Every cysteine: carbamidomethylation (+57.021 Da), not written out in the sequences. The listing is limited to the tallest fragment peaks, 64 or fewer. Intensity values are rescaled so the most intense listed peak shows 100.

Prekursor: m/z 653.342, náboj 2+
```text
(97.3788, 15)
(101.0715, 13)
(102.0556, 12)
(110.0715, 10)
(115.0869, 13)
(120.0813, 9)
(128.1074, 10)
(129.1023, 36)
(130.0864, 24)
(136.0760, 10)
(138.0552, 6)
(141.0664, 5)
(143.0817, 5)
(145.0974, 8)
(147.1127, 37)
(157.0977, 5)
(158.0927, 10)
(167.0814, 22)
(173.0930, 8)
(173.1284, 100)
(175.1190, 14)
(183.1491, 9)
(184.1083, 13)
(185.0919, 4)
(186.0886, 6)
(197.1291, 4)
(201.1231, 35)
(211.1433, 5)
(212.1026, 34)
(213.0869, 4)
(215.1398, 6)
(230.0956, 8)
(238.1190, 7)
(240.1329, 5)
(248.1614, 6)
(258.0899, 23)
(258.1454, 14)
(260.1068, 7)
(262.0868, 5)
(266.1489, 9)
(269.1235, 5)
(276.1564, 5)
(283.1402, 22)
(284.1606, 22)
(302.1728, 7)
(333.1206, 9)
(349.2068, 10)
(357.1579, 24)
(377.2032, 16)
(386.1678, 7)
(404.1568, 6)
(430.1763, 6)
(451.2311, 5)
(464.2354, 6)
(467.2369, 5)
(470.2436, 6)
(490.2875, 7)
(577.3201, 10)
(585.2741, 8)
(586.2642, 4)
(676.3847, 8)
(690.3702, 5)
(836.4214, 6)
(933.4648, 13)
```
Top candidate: TVTAPCVLDTTK
Confidence: near certain
Also possible: none in contention
Modified residues: only the fixed ones; Calculated mass: 1304.6646 Da; Share of listed intensity explained: 46%; Bonds covered: 10 of 11; Order taken from the database: T1-V2
Peak identities:
| m/z | ion |
|---|---|
| 147.11 | y1 |
| 248.16 | y2 |
| 349.21 | y3 |
| 464.24 | y4 |
| 577.32 | y5 |
| 676.38 | y6 |
| 836.42 | y7 |
| 933.46 | y8 |
| 467.24 | y8^2 |
| 201.12 | b2 |
| 302.17 | b3 |
| 129.10 | y1-H2O |
| 130.09 | y1-NH3 |
| 284.16 | b3-H2O |
| 173.13 | a2 |
| 357.16 | internal PCV |
| 430.18 | internal TAPC |
| 470.24 | internal PCVL |
| 585.27 | internal PCVLD |

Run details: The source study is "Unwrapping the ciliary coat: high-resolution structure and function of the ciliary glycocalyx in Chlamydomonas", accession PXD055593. Sample origin: Chlamydomonas reinhardtii. Sample conditions: strain: M32; genotype: wild type; material: isolated cilia. The protease here was trypsin. Data were collected with HCD fragmentation on Q Exactive HF.